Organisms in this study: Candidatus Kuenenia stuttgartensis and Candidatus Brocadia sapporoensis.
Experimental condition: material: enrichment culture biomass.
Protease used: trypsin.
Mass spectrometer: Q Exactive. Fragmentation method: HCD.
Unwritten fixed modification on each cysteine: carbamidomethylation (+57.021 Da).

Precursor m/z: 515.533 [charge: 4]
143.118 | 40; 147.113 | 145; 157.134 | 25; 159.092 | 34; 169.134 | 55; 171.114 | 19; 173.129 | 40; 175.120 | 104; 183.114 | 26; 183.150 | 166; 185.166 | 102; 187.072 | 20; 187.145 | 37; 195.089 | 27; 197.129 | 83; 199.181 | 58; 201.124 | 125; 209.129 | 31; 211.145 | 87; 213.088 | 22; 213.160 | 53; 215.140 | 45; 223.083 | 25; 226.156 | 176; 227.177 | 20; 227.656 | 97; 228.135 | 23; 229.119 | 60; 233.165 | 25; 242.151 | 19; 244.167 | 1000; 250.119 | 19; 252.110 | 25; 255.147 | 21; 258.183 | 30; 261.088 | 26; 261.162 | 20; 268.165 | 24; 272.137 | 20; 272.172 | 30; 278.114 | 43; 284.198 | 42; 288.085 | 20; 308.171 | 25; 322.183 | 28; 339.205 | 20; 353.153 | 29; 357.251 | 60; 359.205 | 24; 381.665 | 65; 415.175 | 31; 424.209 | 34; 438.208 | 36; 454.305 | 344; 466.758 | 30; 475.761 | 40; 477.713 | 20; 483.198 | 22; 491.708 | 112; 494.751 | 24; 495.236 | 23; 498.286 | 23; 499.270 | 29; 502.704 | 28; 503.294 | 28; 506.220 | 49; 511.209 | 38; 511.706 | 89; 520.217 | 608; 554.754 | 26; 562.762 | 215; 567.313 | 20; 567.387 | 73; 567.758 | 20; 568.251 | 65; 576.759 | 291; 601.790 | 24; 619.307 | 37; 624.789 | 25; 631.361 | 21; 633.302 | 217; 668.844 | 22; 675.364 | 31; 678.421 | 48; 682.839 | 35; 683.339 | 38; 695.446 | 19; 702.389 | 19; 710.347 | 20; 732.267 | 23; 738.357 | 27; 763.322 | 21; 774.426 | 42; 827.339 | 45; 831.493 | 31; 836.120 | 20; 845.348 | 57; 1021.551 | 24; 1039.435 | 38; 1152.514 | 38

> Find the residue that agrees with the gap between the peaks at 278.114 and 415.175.
The step is 137.061; histidine (H) has residue mass 137.059 and matches it.

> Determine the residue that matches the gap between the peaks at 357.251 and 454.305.
The peaks are 97.054 apart, matching proline (P) with residue mass 97.053.

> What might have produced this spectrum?
* YNHDDSIHGILVQLPLPK (0.99)

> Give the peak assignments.
143.12 = GI-CO internal | 147.11 = y1 | 171.11 = GI internal | 173.13 = SI-CO internal | 183.11 = SI-H2O internal | 183.15 = LP-CO internal | 185.17 = LV-CO internal | 195.09 = HG internal | 199.18 = IL-CO internal | 201.12 = SI internal | 211.15 = LP internal | 213.16 = LV internal | 226.16 = y2-H2O | 227.18 = IL internal | 227.66 = y4++ | 228.14 = VQ internal | 242.15 = QL internal | 244.17 = y2 | 250.12 = a2 | 252.11 = NH internal | 261.09 = b2-NH3 | 278.11 = b2 | 284.20 = y5++ | 308.17 = IHG internal | 339.21 = QLP internal | 357.25 = y3 | 415.18 = b3 | 454.31 = y4 | 483.20 = b8-NH3++ | 491.71 = b8++ | 511.21 = b9-H2O++ | 511.71 = b9-NH3++ | 520.22 = b9++ | 567.39 = y5 | 567.76 = b10-H2O++ | 568.25 = b10-NH3++ | 576.76 = b10++ | 624.79 = b11-NH3++ | 633.30 = b11++ | 678.42 = y6-NH3 | 682.84 = b12++ | 683.34 = b12++ iso1 | 695.45 = y6 | 732.27 = b6 | 738.36 = b13-NH3++ | 827.34 = b7-H2O | 845.35 = b7 | 1039.44 = b9 | 1152.51 = b10

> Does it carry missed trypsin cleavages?
Zero.

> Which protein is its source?
Bifunctional protein FolD (folD, Q1Q648, Kuenenia stuttgartiensis), residues 86 to 103.